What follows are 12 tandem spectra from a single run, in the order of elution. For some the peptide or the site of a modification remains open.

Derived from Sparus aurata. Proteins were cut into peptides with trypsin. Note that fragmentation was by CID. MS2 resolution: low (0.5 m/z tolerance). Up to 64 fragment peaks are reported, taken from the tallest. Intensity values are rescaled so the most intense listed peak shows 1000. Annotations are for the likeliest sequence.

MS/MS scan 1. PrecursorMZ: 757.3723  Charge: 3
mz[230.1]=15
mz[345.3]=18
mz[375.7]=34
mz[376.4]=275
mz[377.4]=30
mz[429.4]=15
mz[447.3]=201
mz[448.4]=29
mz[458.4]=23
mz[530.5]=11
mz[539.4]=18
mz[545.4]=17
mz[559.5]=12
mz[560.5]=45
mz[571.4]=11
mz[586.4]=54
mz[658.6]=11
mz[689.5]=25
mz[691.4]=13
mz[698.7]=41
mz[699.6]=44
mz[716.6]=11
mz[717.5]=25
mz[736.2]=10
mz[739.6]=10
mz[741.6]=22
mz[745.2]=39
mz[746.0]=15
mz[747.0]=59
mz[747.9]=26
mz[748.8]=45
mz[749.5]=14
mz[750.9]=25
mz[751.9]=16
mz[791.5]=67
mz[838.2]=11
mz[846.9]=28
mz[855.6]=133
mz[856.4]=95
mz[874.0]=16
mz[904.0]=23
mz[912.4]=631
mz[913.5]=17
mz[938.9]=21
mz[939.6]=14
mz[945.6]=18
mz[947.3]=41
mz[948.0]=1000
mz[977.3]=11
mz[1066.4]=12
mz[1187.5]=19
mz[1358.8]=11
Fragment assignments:
- y1, 376.4
- y2, 447.3
- y3, 560.5
- y4, 689.5
- b13(2+), 791.5
- b15(2+), 912.4
- b16(2+), 948.0
- b14-H2O(2+), 846.9
- b16-H2O(2+), 938.9
- y1 isotope, 377.4
- y2 isotope, 448.4
Potential peptides: {"[TMT6plex]-SDISEMDTDGTEAEIAK[TMT6plex]": "90%"}
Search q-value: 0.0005

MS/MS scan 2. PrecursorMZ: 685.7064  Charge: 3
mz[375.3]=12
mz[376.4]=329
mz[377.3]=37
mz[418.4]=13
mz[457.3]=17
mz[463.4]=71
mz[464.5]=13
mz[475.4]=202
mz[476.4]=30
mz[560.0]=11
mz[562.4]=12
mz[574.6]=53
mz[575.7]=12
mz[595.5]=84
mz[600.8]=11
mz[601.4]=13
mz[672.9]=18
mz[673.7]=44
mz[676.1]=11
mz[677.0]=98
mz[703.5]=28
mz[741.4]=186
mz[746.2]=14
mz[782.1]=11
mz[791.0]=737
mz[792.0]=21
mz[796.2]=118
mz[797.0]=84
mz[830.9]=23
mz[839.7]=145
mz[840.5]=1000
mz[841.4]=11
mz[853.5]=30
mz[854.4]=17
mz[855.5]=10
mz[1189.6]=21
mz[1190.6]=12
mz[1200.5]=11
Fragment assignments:
- y1, 376.4
- y2, 475.4
- y3, 574.6
- y4, 703.5
- b10, 1189.6
- b10(2+), 595.5
- b11(2+), 677.0
- b12(2+), 741.4
- b13(2+), 791.0
- b14(2+), 840.5
- y1 isotope, 377.3
- y2 isotope, 476.4
- y3 isotope, 575.7
- b10 isotope, 1190.6
Potential peptides: {"[TMT6plex]-VTVQGSEMGAYEVVK[TMT6plex]": "90%"}
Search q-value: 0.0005

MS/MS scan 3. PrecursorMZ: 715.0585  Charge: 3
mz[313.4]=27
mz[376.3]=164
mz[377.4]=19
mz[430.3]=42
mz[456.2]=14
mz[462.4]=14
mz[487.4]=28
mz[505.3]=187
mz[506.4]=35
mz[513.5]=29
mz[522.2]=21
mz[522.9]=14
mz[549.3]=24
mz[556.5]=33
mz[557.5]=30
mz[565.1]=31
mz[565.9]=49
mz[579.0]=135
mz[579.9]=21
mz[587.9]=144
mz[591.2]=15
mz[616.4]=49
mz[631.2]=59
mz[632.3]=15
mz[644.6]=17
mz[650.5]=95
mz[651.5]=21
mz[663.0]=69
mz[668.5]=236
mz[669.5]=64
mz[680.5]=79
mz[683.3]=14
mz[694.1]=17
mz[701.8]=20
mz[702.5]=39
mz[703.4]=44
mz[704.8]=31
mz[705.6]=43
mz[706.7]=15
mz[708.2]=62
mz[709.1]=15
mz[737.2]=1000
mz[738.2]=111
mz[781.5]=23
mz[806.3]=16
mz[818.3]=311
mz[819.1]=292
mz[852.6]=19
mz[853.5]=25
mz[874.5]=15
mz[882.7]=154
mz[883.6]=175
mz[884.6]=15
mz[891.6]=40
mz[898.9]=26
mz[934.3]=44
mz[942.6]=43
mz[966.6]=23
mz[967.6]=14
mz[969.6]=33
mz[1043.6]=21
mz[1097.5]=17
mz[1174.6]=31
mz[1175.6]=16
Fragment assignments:
- b11(2+), 663.0
Potential peptides: {"[TMT6plex]-VQNATLAVANITNADAATR": "60%", "anything else": "40%"}

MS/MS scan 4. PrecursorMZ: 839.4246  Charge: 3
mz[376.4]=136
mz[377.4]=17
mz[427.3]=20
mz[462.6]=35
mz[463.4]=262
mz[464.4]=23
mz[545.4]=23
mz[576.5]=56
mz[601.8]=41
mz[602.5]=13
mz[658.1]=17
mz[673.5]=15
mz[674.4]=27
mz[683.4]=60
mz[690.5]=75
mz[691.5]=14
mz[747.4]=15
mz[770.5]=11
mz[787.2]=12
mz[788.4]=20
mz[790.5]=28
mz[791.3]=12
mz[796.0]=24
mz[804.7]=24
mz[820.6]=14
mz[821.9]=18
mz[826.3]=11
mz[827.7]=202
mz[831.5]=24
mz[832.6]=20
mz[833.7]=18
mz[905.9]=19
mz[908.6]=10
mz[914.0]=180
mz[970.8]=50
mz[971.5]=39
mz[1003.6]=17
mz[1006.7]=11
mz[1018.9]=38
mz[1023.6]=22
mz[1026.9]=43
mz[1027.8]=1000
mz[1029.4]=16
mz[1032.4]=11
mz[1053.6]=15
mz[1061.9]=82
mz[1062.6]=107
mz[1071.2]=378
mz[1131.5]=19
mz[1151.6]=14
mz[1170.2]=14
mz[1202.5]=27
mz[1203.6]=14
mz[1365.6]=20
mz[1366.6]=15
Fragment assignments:
- y1, 376.4
- y2, 463.4
- y4, 690.5
- y7, 1023.6
- b3, 545.4
- b4, 674.4
- b9(2+), 601.8
- b10(2+), 683.4
- b14(2+), 914.0
- b16(2+), 1027.8
- b17(2+), 1071.2
- b12-H2O(2+), 796.0
- b13-H2O(2+), 831.5
- b17-H2O(2+), 1061.9
- y1 isotope, 377.4
- y2 isotope, 464.4
- y4 isotope, 691.5
Potential peptides: {"[TMT6plex]-DTVENSQQAYQDAFNISK[TMT6plex]": "99%"}
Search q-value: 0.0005

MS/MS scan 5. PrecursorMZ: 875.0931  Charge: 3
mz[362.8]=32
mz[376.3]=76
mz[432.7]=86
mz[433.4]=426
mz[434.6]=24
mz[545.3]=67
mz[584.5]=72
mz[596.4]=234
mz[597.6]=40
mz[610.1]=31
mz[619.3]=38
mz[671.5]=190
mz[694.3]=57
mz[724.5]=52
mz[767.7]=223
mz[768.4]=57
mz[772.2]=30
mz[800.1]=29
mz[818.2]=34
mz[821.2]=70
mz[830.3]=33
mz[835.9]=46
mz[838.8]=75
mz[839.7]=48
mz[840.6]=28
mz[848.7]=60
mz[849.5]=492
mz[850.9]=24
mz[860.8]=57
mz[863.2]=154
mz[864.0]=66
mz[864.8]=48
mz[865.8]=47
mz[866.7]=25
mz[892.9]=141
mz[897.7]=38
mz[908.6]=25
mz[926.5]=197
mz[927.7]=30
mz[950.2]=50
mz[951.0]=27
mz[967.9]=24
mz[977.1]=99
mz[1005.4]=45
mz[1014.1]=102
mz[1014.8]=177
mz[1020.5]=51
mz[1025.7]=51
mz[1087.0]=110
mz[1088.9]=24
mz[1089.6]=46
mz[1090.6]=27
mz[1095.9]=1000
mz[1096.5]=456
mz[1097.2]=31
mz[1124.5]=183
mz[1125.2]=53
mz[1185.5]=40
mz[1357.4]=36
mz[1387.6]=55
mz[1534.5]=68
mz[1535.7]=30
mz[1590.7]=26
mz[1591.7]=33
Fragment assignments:
- y1, 376.3
- y2, 433.4
- y3, 596.4
- y4, 724.5
- y4(2+), 362.8
- y6, 926.5
- y7, 1089.6
- y7(2+), 545.3
- y11(2+), 800.1
- y14(2+), 977.1
- y15(2+), 1020.5
- b3, 584.5
- b4, 671.5
- b6, 897.7
- b7, 1025.7
- b10, 1387.6
- b10(2+), 694.3
- b11(2+), 767.7
- b12(2+), 849.5
- b13(2+), 892.9
- b15(2+), 1014.8
- b16(2+), 1095.9
- b17(2+), 1124.5
- y6-H2O, 908.6
- b16-H2O(2+), 1087.0
- y2 isotope, 434.6
- y3 isotope, 597.6
- y6 isotope, 927.7
- y7 isotope, 1090.6
Potential peptides: {"[TMT6plex]-LQLSPEQC[Carbamidomethyl]SDFYSDQYGK[TMT6plex]": "99%"}
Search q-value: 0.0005

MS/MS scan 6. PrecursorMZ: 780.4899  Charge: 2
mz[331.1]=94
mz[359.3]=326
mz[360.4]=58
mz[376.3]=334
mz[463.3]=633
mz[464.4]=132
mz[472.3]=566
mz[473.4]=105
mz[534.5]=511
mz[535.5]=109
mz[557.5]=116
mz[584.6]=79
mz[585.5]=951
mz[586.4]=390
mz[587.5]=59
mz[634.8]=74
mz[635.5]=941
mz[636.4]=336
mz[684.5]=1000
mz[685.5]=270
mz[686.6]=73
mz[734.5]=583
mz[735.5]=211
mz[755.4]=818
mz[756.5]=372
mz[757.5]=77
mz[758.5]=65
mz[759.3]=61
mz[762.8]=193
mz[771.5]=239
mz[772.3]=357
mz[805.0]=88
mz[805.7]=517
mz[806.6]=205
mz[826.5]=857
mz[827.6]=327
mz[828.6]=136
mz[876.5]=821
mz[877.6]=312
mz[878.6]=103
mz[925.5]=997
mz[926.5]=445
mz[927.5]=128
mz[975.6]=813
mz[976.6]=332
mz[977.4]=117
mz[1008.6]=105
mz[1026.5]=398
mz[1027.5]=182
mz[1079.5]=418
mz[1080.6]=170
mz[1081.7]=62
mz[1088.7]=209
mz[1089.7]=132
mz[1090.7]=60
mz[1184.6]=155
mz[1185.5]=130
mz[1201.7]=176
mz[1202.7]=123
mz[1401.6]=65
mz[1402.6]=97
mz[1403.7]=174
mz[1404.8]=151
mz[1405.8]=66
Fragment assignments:
- y1, 376.3
- y2, 463.3
- y3, 534.5
- y4, 635.5
- y5, 734.5
- y6, 805.7
- y7, 876.5
- y8, 975.6
- y9, 1088.7
- y10, 1201.7
- b1, 359.3
- b2, 472.3
- b3, 585.5
- b4, 684.5
- b5, 755.4
- b6, 826.5
- b7, 925.5
- b8, 1026.5
- b10, 1184.6
- b8-H2O, 1008.6
- a1, 331.1
- a3, 557.5
- prec-H2O(2+), 771.5
- b1 isotope, 360.4
- y2 isotope, 464.4
- b2 isotope, 473.4
- y3 isotope, 535.5
- b3 isotope, 586.4
- y4 isotope, 636.4
- b4 isotope, 685.5
- y5 isotope, 735.5
- b5 isotope, 756.5
- y6 isotope, 806.6
- b6 isotope, 827.6
- y7 isotope, 877.6
- b7 isotope, 926.5
- y8 isotope, 976.6
- b8 isotope, 1027.5
- y9 isotope, 1089.7
- b10 isotope, 1185.5
- y10 isotope, 1202.7
Potential peptides: {"[TMT6plex]-ELIVAAVTASK[TMT6plex]": "99%"}
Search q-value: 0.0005

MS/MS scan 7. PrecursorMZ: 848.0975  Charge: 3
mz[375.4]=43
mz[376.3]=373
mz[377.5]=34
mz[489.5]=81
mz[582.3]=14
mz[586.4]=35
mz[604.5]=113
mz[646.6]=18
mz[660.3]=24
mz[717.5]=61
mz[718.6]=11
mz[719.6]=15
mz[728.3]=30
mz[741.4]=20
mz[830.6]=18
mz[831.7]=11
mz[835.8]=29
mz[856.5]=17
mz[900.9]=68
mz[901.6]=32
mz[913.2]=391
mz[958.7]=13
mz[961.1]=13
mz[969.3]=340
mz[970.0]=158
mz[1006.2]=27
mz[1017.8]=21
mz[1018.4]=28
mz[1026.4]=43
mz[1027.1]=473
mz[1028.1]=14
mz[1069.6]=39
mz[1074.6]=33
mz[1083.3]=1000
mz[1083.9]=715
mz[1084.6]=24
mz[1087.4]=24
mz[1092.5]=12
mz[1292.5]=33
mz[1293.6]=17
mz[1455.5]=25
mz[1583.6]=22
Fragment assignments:
- y1, 376.3
- y4, 604.5
- b9, 1292.5
- b16(2+), 970.0
- b18(2+), 1027.1
- b19(2+), 1083.9
- y4-H2O, 586.4
- b7-H2O, 1074.6
- y1 isotope, 377.5
- b9 isotope, 1293.6
Potential peptides: {"[TMT6plex]-DTYRLTIEASDMGGQAGGNK[TMT6plex]": "55%", "anything else": "45%"}

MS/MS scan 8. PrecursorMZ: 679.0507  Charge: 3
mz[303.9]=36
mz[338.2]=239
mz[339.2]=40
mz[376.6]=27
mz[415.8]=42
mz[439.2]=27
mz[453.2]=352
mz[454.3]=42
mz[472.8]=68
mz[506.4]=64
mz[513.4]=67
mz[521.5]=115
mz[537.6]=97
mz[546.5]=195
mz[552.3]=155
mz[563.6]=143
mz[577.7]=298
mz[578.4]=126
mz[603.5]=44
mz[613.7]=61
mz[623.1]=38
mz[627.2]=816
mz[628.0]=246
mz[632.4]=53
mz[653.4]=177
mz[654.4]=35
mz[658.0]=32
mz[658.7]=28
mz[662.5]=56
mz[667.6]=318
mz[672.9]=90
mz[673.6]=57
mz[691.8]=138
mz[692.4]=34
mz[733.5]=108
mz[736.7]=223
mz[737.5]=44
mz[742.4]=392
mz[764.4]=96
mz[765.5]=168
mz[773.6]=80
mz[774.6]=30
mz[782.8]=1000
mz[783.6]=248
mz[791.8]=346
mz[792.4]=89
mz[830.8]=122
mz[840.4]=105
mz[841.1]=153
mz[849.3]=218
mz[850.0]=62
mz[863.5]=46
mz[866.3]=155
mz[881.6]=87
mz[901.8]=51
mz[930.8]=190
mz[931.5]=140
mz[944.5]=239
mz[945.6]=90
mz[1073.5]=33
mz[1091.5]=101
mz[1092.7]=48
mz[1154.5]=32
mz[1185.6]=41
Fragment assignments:
- y2, 338.2
- y3, 453.2
- y4, 552.3
- y5, 653.4
- y7, 881.6
- y9, 1091.5
- y9(2+), 546.5
- y10(2+), 603.5
- b3, 513.4
- b5, 773.6
- b7, 944.5
- b8(2+), 521.5
- b10(2+), 627.2
- b11(2+), 691.8
- b12(2+), 742.4
- b13(2+), 791.8
- y6-H2O, 764.4
- y7-H2O, 863.5
- b12-H2O(2+), 733.5
- y3 isotope, 454.3
- y5 isotope, 654.4
- b5 isotope, 774.6
- b7 isotope, 945.6
Potential peptides: {"[TMT6plex]-ALVLFGNPLVETVDYR": "99%"}
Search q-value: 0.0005

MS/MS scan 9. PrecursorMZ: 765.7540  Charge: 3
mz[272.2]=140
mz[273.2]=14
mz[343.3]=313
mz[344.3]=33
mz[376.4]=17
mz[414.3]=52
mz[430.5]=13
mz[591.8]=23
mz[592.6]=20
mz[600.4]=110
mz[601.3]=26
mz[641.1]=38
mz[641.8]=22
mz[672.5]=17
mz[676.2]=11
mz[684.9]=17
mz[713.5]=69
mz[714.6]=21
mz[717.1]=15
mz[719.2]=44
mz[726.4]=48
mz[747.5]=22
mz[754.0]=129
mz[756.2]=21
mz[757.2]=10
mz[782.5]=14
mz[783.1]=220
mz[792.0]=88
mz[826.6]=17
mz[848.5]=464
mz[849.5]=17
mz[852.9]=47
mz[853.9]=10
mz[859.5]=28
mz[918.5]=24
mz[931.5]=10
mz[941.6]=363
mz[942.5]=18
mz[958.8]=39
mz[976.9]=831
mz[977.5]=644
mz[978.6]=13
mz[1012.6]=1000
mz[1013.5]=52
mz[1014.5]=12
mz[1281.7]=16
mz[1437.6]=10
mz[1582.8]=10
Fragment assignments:
- y2, 272.2
- y3, 343.3
- y4, 414.3
- y5, 600.4
- y6, 713.5
- y7, 826.6
- b9(2+), 591.8
- b10, 1281.7
- b13(2+), 792.0
- b14(2+), 848.5
- b15(2+), 941.6
- b16(2+), 976.9
- b17(2+), 1012.6
- b12-H2O(2+), 726.4
- b13-H2O(2+), 783.1
- y5 isotope, 601.3
- y6 isotope, 714.6
Potential peptides: {"[TMT6plex]-ELDPGLQEAVSTLIWAAPR": "90%"}
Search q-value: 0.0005

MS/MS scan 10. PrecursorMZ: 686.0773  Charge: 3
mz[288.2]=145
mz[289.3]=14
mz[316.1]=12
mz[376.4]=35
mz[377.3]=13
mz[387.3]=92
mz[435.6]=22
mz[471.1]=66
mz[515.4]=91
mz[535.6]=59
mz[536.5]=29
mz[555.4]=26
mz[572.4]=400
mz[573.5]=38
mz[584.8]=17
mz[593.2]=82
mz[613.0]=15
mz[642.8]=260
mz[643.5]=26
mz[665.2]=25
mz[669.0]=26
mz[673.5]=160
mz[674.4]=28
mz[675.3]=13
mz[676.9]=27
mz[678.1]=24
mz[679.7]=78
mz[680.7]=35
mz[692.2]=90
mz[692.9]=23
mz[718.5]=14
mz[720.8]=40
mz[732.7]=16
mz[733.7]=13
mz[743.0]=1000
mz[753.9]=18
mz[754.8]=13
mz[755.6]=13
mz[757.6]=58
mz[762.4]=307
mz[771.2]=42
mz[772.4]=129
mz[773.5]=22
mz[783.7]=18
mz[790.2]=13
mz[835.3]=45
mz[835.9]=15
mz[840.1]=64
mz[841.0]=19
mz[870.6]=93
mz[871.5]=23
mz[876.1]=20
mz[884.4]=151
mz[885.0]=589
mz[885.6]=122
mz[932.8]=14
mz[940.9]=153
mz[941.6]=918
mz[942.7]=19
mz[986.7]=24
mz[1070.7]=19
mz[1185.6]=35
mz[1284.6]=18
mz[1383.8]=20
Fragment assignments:
- y2, 288.2
- y3, 387.3
- y4, 515.4
- y5, 572.4
- y6, 673.5
- y7, 772.4
- y9, 986.7
- b5, 757.6
- b6, 870.6
- b8, 1070.7
- b10(2+), 642.8
- b11, 1383.8
- b11(2+), 692.2
- b12(2+), 743.0
- b15(2+), 885.0
- y5-NH3, 555.4
- b13-H2O(2+), 762.4
- b15-H2O(2+), 876.1
- b16(2+) or b7, 941.6
- y5 isotope, 573.5
- y6 isotope, 674.4
- y7 isotope, 773.5
Potential peptides: {"[TMT6plex]-LTSIIIAEDVVTGQVLR": "99%"}
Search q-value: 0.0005

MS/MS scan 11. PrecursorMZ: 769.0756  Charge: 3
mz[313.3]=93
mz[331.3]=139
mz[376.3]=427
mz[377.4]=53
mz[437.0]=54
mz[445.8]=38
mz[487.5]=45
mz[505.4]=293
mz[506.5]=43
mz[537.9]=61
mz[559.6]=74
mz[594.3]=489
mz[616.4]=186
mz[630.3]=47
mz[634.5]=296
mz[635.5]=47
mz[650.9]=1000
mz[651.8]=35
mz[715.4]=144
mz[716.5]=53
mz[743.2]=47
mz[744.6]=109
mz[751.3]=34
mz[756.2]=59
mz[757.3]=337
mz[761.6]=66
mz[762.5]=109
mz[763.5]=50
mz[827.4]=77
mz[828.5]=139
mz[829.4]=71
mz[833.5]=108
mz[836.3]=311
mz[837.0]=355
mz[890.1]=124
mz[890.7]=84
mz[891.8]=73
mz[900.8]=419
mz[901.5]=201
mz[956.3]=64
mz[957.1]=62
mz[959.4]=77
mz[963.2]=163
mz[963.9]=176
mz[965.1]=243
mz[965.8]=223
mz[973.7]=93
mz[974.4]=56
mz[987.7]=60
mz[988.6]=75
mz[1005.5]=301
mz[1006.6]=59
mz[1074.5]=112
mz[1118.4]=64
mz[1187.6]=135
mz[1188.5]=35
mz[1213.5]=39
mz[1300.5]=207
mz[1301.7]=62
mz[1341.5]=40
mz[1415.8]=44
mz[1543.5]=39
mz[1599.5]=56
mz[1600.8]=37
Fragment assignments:
- y1, 376.3
- y2, 505.4
- y3, 634.5
- y4, 762.5
- y5, 890.7
- y5(2+), 445.8
- y6, 1005.5
- y7, 1118.4
- b1, 331.3
- b5, 715.4
- b6, 828.5
- b7, 959.4
- b8, 1074.5
- b8(2+), 537.9
- b9, 1187.6
- b9(2+), 594.3
- b10, 1300.5
- b10(2+), 650.9
- b11, 1415.8
- b13(2+), 836.3
- b14(2+), 900.8
- y4-H2O, 744.6
- b13-H2O(2+), 827.4
- y1 isotope, 377.4
- y2 isotope, 506.5
- y3 isotope, 635.5
- b5 isotope, 716.5
- y4 isotope, 763.5
- b6 isotope, 829.4
- y6 isotope, 1006.6
- b9 isotope, 1188.5
- b10 isotope, 1301.7
Potential peptides: {"[TMT6plex]-TPMGVIMDLLDQQEEK[TMT6plex]": "99%"}
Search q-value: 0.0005

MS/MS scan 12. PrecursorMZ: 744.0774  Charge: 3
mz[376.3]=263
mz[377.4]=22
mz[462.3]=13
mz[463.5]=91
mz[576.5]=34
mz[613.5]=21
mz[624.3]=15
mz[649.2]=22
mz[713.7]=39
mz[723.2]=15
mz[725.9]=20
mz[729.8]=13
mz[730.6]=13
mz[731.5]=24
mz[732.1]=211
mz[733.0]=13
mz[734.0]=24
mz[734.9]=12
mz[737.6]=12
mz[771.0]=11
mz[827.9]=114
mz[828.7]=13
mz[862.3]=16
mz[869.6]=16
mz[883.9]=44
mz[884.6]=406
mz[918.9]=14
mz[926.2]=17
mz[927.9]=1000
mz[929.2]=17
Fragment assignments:
- y1, 376.3
- y2, 463.5
- y3, 576.5
- b13(2+), 827.9
- b14(2+), 884.6
- b15(2+), 927.9
- y1 isotope, 377.4
Potential peptides: {"[TMT6plex]-SPQEVVDELAEDILSK[TMT6plex]": "90%"}
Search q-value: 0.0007